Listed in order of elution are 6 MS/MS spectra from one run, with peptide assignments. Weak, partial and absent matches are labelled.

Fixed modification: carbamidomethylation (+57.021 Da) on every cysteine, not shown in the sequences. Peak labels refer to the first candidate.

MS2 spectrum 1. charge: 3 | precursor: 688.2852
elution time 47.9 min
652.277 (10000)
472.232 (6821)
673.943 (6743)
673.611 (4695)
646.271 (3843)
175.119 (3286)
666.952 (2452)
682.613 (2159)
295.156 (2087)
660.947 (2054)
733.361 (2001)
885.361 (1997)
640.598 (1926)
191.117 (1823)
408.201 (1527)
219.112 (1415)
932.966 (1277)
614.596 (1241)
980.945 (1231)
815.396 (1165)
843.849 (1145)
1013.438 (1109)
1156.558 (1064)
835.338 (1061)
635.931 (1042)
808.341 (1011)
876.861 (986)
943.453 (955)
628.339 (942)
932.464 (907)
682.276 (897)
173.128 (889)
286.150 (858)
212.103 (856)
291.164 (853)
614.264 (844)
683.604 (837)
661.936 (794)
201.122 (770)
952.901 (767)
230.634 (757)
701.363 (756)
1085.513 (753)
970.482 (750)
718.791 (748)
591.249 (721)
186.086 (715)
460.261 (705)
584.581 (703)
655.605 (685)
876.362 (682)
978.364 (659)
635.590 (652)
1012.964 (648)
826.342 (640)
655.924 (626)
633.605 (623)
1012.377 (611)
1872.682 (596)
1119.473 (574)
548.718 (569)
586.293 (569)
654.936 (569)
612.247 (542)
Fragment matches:
mz,ion
175.119,y1 +R
460.261,y3 +RE
230.634,y3++
295.156,y4++ +E
815.396,y6 +PE
408.201,y6++
943.453,y8 +GA
472.232,y8++
548.718,y9++ +D(ca)
808.341,y13++
843.849,y14++ +A
952.901,y16++ +AM(ox)
635.590,y16+++
286.150,y2-H2O
835.338,y14-NH3++
212.103,b3-H2O
666.952,p-CH4SO+++
682.276,p-H2O+++
682.613,p-NH3+++
Peptide candidates: {"GTAM(ox)AYDQIDGAPEERER with a calcium ion in place of two protons (+37.947 Da); the site is not settled": "good, 90%"}

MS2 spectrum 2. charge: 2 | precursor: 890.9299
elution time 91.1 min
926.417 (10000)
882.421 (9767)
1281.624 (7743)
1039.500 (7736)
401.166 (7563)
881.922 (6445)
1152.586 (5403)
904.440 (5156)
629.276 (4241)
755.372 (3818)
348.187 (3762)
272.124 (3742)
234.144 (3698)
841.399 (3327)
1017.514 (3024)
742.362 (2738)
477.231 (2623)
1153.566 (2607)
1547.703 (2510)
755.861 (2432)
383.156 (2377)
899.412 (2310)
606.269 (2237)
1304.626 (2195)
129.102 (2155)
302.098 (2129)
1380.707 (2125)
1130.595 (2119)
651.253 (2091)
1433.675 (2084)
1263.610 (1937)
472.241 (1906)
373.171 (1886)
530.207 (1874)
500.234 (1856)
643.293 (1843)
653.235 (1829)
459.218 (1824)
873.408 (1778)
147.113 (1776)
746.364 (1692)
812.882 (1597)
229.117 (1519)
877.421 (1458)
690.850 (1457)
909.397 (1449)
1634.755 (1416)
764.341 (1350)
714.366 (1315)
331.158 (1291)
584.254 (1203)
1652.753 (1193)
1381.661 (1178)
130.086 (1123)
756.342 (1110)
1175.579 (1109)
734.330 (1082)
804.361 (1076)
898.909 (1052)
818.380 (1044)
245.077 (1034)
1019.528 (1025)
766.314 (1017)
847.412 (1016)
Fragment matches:
mz,ion
147.113,y1 +K
234.144,y2 +S
348.187,y3 +N
477.231,y4 +E
606.269,y5 +E
734.330,y6 +Q
847.412,y7 +L
904.440,y8 +G
1017.514,y9 +I
1130.595,y10 +I
1281.624,y11 +E(na)
1380.707,y12 +V
690.850,y12++
755.372,y13++ +E
812.882,y14++ +D
841.399,y15++ +G
272.124,b3 +VGD
401.166,b4 +E
500.234,b5 +V
651.253,b6 +E(na)
764.341,b7 +I
877.421,b8 +I
1175.579,b11 +GLQ
1304.626,b12 +E
1433.675,b13 +E
1547.703,b14 +N
1634.755,b15 +S
130.086,y1-NH3
331.158,y3-NH3
459.218,y4-H2O
1263.610,y11-H2O
746.364,y13-H2O++
804.361,y14-NH3++
383.156,b4-H2O
129.102,a2
373.171,a4
472.241,a5
881.922,p-H2O++
882.421,p-NH3++
229.117,int(EV)
245.077,int(DE)
302.098,int(GDE)
Peptide candidates: {"VGDEVEIIGLQEENSK + a sodium ion in place of a proton (+21.982 Da) (site open)": "good, 90%"}

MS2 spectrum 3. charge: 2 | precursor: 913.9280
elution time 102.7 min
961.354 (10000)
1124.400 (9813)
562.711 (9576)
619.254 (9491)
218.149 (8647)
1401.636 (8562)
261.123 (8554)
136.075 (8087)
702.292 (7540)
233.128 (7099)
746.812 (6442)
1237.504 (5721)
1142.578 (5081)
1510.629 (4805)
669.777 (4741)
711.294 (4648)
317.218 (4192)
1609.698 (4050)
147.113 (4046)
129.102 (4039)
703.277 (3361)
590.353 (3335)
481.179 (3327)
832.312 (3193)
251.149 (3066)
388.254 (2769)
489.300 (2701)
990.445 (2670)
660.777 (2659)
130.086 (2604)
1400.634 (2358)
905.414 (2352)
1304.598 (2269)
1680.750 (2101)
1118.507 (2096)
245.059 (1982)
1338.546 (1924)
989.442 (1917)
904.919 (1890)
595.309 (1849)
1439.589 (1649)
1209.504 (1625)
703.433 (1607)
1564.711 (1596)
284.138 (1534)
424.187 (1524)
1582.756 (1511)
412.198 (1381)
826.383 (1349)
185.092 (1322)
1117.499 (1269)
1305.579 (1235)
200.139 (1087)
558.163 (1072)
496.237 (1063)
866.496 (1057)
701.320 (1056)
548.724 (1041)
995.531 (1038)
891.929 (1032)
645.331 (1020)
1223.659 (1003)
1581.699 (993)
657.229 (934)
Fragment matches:
mz,ion
147.113,y1 +K
218.149,y2 +A
317.218,y3 +V
388.254,y4 +A
489.300,y5 +T
590.353,y6 +T
703.433,y7 +I
866.496,y8 +Y
995.531,y9 +E
1223.659,y11 +VE
245.059,b2 +M(ox)D(-h2o)
703.277,b7
832.312,b8 +E
961.354,b9 +E
1237.504,b11 +YI
1338.546,b12 +T
1439.589,b13 +T
1510.629,b14 +A
1609.698,b15 +V
1680.750,b16 +A
129.102,y1-H2O
130.086,y1-NH3
200.139,y2-H2O
1209.504,a11
1581.699,a15
904.919,p-H2O++
905.414,p-NH3++
136.075,immonium Y
Peptide candidates: {"M(ox)D(-h2o)NGSTVEEYITTAVAK": "fair, 70%", "M(ox)DNGS(-h2o)TVEEYITTAVAK": "speculative, 10%", "M(ox)DNGST(-h2o)VEEYITTAVAK": "speculative, 5%", "something else": "speculative, 15%"}
The peaks do not settle the modification site.

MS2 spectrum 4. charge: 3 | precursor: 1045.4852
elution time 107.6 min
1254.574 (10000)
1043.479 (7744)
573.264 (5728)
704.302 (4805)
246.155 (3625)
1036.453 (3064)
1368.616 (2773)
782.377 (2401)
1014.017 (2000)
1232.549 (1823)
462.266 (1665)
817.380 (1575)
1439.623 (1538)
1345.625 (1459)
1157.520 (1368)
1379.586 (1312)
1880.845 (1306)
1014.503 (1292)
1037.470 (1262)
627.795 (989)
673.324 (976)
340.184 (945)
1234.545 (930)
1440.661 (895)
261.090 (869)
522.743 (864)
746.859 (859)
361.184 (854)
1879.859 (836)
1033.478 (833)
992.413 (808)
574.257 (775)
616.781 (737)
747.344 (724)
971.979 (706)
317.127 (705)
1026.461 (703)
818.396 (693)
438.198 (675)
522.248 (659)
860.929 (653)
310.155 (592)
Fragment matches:
mz,ion
246.155,y2 +AR
361.184,y3 +D
573.264,y5 +PD
704.302,y6 +M
817.380,y7 +I
1043.479,y9 +PE
522.248,y9++
1157.520,y10 +N
1254.574,y11 +P
627.795,y11++
1368.616,y12 +N
261.090,b2 +EM
1036.453,b9
1232.549,b11 +PV
616.781,b11++
1345.625,b12 +I
673.324,b12++
746.859,b13++ +F
782.377,b14++ +A
1879.859,b17 +MAN
1026.461,y9-NH3
1037.470,b19-NH3++
317.127,int(MAN)
340.184,int(PEI)
438.198,int(PNPE)
Peptide candidates: {"EMVQSM(ox)AKDPVIFAMANPNPEIMPDDAR with an M+1 precursor": "good, 95%"}

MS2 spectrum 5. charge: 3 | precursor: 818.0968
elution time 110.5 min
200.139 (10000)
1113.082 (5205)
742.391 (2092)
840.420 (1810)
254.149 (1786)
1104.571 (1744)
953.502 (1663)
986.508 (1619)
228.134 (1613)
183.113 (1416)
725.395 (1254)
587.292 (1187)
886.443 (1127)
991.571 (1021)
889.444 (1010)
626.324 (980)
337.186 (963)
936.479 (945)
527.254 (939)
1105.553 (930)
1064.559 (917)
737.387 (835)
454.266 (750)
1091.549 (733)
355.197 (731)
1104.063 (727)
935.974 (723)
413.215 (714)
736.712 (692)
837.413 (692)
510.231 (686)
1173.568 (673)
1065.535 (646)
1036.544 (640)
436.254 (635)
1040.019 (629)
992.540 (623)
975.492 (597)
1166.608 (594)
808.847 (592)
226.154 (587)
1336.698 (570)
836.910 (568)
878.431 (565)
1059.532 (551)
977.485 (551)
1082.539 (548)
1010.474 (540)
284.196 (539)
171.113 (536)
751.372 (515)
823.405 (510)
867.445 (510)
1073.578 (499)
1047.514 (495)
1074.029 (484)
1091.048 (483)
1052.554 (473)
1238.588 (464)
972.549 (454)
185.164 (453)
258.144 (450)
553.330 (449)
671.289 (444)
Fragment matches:
mz,ion
413.215,y3 +HEK
527.254,y4 +N
626.324,y5 +V
725.395,y6 +V
840.420,y7 +D
953.502,y8 +L
1052.554,y9 +V
1166.608,y10 +N
1336.698,y12 +GI
836.910,y15++ +QAD(na)
886.443,y16++ +V
935.974,y17++ +V
986.508,y18++ +T
1064.559,y20++ +GV
1113.082,y21++ +P
742.391,y21+++
228.134,b2 +NI
1173.568,b12
258.144,y2-H2O
510.231,y4-NH3
823.405,y7-NH3
936.479,y8-NH3
977.485,y18-H2O++
1104.063,y21-H2O++
1104.571,y21-NH3++
200.139,a2
171.113,int(GI)
254.149,int(PGV)
355.197,int(PGVT)
454.266,int(PGVTV)
553.330,int(PGVTVV)
837.413,y15++ M+1
Peptide candidates: {"NIPGVTVVQADGINVLDVVNHEK plus a sodium ion in place of a proton (+21.982 Da), site not determined": "good, 90%"}

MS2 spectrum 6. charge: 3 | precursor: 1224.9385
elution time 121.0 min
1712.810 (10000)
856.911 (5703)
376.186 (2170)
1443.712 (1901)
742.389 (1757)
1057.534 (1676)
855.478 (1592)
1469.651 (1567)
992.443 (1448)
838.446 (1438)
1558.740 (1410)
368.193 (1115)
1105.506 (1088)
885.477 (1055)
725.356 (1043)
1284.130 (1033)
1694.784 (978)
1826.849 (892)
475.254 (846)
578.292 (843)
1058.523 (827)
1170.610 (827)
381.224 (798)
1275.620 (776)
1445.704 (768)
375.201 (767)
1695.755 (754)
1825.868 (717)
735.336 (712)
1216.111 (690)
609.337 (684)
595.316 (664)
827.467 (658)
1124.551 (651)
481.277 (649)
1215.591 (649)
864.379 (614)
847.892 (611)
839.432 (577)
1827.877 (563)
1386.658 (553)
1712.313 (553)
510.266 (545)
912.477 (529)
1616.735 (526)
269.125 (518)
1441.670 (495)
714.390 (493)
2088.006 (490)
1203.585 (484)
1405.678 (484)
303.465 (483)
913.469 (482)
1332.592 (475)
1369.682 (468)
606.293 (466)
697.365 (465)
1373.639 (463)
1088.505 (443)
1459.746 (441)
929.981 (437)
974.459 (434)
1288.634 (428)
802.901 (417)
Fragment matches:
mz,ion
381.224,y3 +HPK
510.266,y4 +E
609.337,y5 +V
885.477,y7 +YL
1057.534,y9 +GD
1170.610,y10 +I
1443.712,y13 +GSE
1558.740,y14 +N(deam)
1712.810,y16 +PG
856.911,y16++
1825.868,y17 +I
1284.130,y24++
376.186,b3 +FVE
475.254,b4 +V
606.293,b5 +M
735.336,b6 +E
864.379,b7 +E
992.443,b9 +AG
1105.506,b10 +L
1373.639,b13 +PNG
1369.682,y12-NH3
1694.784,y16-H2O
1695.755,y16-NH3
847.892,y16-H2O++
1275.620,y24-NH3++
269.125,int(PNG)
368.193,int(PNGV)
375.201,int(LNF)
481.277,int(PNGVL)
595.316,int(PNGVLN)
Peptide candidates: {"FVEVMEEAGLPNGVLNFIPGN(deam)GSEIGDYLVEHPK with an M+1 precursor": "good, 90%"}

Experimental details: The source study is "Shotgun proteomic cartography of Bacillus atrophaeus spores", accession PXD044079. The sample was taken from Bacillus atrophaeus ATCC 9372. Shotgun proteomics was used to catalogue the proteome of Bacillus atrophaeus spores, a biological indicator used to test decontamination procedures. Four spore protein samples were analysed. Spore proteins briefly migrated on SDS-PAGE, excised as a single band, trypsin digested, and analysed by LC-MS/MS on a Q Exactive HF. Experimental condition: strain: ATCC 9372; material: spores; extract: SDS-PAGE single band, trypsin digest. Proteolytic enzyme: trypsin. Acquisition instrument: Q Exactive HF.